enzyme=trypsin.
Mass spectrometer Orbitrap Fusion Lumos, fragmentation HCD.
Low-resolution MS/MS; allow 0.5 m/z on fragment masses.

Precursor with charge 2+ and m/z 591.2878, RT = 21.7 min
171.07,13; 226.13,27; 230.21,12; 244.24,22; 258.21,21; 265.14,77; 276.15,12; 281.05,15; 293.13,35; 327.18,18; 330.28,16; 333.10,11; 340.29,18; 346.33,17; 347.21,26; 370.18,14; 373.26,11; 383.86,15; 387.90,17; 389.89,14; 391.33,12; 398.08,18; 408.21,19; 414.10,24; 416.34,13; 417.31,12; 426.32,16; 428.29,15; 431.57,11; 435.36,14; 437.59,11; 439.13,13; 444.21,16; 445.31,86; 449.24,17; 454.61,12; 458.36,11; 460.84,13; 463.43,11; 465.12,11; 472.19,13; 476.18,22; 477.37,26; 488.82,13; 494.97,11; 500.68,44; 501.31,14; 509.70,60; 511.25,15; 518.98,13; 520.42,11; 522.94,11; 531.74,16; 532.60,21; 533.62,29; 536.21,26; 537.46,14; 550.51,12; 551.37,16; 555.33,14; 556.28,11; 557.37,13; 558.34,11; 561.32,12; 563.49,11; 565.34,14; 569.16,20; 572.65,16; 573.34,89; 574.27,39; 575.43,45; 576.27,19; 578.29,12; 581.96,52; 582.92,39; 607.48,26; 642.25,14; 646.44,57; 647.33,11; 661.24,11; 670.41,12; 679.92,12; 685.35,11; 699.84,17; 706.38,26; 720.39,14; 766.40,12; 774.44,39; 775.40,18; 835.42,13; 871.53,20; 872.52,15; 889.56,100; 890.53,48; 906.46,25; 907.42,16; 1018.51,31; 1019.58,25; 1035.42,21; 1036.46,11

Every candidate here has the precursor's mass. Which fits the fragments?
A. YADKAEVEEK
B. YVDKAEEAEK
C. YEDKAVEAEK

C
The matched b and y ions number 6 for A, 9 for B and 19 for C.

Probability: 0.99
Peak assignments: 889.56: y8 | 445.31: y8²⁺ | 265.14: a2 | 509.70: y9²⁺ | 646.44: y6 | 890.53: y8 isotope | 575.43: y5 | 774.44: y7 | 293.13: b2 | 1018.51: y9 | 536.21: b4 | 706.38: b6 | 347.21: y3 | 906.46: b8 | 1019.58: y9 isotope | 476.18: y4 | 258.21: y2-H2O | 1035.42: b9 | 871.53: y8-H2O | 576.27: y5 isotope | 408.21: b3 | 775.40: y7 isotope | 387.90: y7²⁺ | 907.42: b8 isotope | 835.42: b7 | 557.37: y5-H2O | 276.15: y2 | 647.33: y6 isotope | 1036.46: b9 isotope